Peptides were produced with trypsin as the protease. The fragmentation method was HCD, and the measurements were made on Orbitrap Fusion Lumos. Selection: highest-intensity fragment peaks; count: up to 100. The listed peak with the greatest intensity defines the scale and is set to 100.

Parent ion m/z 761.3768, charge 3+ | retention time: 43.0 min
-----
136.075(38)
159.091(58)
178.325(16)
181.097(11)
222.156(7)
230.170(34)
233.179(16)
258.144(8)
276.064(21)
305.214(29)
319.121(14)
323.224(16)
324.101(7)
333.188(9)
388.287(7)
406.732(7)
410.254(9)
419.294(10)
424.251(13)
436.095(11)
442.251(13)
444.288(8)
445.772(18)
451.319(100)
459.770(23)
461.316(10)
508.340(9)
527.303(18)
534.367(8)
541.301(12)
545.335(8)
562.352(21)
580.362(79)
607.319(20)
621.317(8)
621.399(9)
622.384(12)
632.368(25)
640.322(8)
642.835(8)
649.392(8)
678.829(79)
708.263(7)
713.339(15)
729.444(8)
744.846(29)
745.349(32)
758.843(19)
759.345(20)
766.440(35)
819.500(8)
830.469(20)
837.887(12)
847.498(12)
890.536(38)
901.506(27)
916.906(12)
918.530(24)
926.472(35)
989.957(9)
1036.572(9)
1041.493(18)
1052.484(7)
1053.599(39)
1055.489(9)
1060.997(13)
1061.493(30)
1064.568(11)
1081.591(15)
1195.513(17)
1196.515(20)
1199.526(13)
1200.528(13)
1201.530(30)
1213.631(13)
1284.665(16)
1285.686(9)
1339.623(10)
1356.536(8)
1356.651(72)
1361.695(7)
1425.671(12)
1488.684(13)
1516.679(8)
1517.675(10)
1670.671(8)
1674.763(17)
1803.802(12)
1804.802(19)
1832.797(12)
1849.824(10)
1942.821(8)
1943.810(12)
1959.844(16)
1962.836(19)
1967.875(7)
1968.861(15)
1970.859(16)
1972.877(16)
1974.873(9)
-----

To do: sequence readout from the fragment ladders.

With a charge of 3+, the precursor at m/z 761.3768 amounts to 2281.109 Da as a neutral molecule.

y ions read from the C-terminal end; the starting point is water plus a proton (19.018):
y1 451.319: +432.301 = K(+304.21)
y2 580.362: +129.043 = E
y3 766.440: +186.078 = W
y4 926.472: +160.032 = C(+57.02)
y5 1041.493: +115.021 = D
y6 1201.530: +160.037 = C(+57.02)
The gap from the last y ion to the whole peptide (MH+) is 1080.59, which corresponds to a gap, not read here

Starting from a proton (1.007), the b series reads from the N-terminus:
b1 461.316: +460.309 = R with the terminal +304.21
b3 649.392: +188.076 = tentatively G + M, or S + T, order unknown
b5 847.498: +198.106 = tentatively P + T, order unknown
b6 918.530: +71.032 = A
b7 1081.591: +163.061 = Y
b9 1356.651: +275.060 = tentatively C(+57.02) + D, order unknown
b10 1516.679: +160.028 = C(+57.02)
From: last b ion; to: whole peptide (MH+ - H2O); difference: 747.43 = a gap, not read here

That gives (+304.21)-R[188.076][198.106]AYC(+57.02)DC(+57.02)WEK(+304.21); these steps do not settle the rest.

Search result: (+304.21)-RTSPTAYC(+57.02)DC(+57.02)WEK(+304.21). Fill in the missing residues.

188.076: TS, 188.080 by calculation
198.106: PT, 198.100 by calculation
Peptide mass: 2281.112 Da (calculated).

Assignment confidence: 99%
Labelled peaks: [(451.319, "y1 +K(+304.21)"), (580.362, "y2 +E"), (766.440, "y3 +W"), (926.472, "y4 +C(+57.02)"), (1041.493, "y5 +D"), (1201.530, "y6 +C(+57.02)"), (461.316, "b1 +(+304.21)-R"), (649.392, "b3 +TS"), (847.498, "b5 +PT"), (424.251, "b5^2"), (918.530, "b6 +A"), (459.770, "b6^2"), (1081.591, "b7 +Y"), (541.301, "b7^2"), (621.317, "b8^2 +C(+57.02)"), (1356.651, "b9 +D"), (678.829, "b9^2"), (1516.679, "b10 +C(+57.02)"), (758.843, "b10^2"), (562.352, "y2-18"), (1803.802, "y12-18"), (545.335, "b2-17"), (632.368, "b3-17"), (830.469, "b5-17"), (901.506, "b6-17"), (1064.568, "b7-17"), (1339.623, "b9-17"), (534.367, "a2"), (621.399, "a3"), (819.500, "a5"), (890.536, "a6"), (1053.599, "a7"), (1488.684, "a10"), (276.064, "int(C(+57.02)D)"), (324.101, "int(YC(+57.02))"), (436.095, "int(C(+57.02)DC(+57.02))"), (708.263, "int(PTAYC(+57.02)D)"), (136.075, "imm(Y)"), (159.091, "imm(W)"), (305.214, "whole tag"), (759.345, "b10^2 isotope"), (1517.675, "b10 isotope"), (1804.802, "y12-18 isotope")]